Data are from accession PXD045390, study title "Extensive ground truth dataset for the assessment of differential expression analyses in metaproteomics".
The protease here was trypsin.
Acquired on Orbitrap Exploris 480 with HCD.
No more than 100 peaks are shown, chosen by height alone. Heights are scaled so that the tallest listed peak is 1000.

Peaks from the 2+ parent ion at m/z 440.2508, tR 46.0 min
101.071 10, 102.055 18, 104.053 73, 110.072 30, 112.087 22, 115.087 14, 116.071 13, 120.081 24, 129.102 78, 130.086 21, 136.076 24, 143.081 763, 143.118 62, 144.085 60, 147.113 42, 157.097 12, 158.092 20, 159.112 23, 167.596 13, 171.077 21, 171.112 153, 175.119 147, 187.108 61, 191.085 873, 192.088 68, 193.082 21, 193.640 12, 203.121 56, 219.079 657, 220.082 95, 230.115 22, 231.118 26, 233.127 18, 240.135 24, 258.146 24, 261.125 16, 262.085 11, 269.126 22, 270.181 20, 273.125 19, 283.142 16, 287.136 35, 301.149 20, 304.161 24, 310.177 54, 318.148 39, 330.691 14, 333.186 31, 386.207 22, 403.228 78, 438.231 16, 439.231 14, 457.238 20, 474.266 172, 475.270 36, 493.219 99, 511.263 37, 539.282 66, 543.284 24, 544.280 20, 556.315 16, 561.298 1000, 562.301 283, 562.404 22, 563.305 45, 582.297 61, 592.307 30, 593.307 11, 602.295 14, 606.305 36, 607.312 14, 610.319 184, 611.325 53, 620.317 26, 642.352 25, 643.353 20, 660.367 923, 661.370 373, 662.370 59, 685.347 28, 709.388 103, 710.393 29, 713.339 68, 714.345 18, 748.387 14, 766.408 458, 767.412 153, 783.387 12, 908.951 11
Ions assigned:
147.11 → y1+
310.18 → y2+
438.23 → y3+
539.28 → y4+
610.32 → y5+
709.39 → y6+
766.41 → y7+
171.11 → b2+
270.18 → b3+
129.10 → y1-H2O+
130.09 → y1-NH3+
592.31 → y5-H2O+
143.12 → a2+
101.07 → immonium Q
136.08 → immonium Y
593.31 → y5-H2O+ M+1
611.33 → y5+ M+1
710.39 → y6+ M+1
767.41 → y7+ M+1
ID: IGVATQYK, probability 99%
Modifications: none
Calculated monoisotopic mass: 878.4862 Da
Explained intensity: 18%
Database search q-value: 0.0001
Likely also present: SMVSAVER [z=2] - y1+ 175.12, b2+ 219.08, y2+ 304.16, b3+ 318.15, y3+ 403.23, y4+ 474.27, y5+ 561.30, y6+ 660.37